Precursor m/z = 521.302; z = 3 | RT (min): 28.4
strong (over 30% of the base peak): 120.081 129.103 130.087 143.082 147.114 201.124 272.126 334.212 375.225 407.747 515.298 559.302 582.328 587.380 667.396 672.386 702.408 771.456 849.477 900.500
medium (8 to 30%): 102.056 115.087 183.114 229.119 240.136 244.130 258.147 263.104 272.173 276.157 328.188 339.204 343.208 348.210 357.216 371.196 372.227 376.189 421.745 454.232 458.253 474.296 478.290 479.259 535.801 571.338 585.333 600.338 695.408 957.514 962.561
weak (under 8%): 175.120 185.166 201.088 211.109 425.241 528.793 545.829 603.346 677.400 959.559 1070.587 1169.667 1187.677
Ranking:
* EVKDKIFDLVVEK | almost certain
Mods: none; Chemical formula: C72H120N16O22; Monoisotopic mass: 1560.8763 Da; Explained intensity: 64%; Bonds covered: 12 of 12; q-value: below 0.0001; Order not shown by the fragments: none
Assignments:
102.056	a1
120.081	F immonium
129.103	y1-18
130.087	y1-17
147.114	y1
201.124	a2
211.109	b2-18
229.119	b2
244.130	int(KD)
258.147	y2-18
263.104	int(FD)
276.157	y2
328.188	int(DLV)
339.204	b3-18
348.210	b6-18^2+
357.216	b3
372.227	int(KDK)
375.225	y3
376.189	int(IFD)
421.745	b7-18^2+
425.241	y7^2+
454.232	b4-18
474.296	y4
478.290	y12^3+
479.259	b8-18^2+
515.298	precursor-18^3+
535.801	b9-18^2+
545.829	y9^2+
582.328	b5-18
585.333	b10-18^2+
587.380	y5
600.338	b5
603.346	y10^2+
667.396	y11^2+
695.408	b6-18
702.408	y6
849.477	y7
957.514	b8-18
962.561	y8
1070.587	b9-18
1169.667	b10-18
1187.677	b10
Likely co-fragmented peptide: AAEVLTWPR, 2+, precursor 521.79. Ions: b2 143.082, y1 175.120, b3 272.126, y2 272.173, b4 371.196, y3 458.253, y4 559.302, y5 672.386, y6 771.456, y7 900.500

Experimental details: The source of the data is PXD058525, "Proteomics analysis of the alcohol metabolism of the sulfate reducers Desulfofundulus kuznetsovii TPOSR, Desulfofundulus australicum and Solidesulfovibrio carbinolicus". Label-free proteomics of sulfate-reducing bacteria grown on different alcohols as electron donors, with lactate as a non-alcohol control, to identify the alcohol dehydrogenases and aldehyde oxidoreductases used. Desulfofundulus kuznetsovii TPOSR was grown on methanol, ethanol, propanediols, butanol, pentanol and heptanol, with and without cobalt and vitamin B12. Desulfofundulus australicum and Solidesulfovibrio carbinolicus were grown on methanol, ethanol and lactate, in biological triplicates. Recorded for this sample: material: cells; genotype: wild type; treatment: electron donor: methanol; dose: 20 mM; medium: sulfate basal medium with cobalt and vitamin B12; time: mid-exponential phase. Proteins were cut into peptides with trypsin. Fragmentation by HCD; spectra measured on Orbitrap Exploris 480.